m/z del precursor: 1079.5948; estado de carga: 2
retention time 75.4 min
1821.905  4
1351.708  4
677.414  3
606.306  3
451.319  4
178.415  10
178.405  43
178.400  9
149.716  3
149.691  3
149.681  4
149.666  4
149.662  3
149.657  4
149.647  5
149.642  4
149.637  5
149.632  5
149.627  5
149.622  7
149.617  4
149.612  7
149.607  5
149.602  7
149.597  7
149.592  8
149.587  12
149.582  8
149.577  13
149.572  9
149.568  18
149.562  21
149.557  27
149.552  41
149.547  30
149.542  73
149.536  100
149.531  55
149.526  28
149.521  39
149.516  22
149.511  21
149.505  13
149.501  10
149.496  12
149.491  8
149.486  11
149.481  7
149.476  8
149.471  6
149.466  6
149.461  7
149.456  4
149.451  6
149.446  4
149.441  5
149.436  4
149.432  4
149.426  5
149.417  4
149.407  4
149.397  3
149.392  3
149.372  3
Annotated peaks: 451.319 = y1+ +K[TMTpro], 606.306 = b3+ +[TMTpro]-EGD, 1351.708 = b10+
Match: [TMTpro]-EGDTVGFLLDLNEK[TMTpro]
Estimated confidence: 0.60
Not ruled out: n/a
Precursor neutral mass: 2157.175 Da

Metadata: Organism of origin: Homo sapiens. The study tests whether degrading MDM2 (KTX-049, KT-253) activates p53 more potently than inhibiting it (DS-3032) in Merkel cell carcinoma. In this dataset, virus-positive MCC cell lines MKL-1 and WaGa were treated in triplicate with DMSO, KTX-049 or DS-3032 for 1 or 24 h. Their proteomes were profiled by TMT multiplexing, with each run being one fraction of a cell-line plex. Cleaved with trypsin. The instrument was Orbitrap Fusion Lumos, and the fragmentation method was HCD.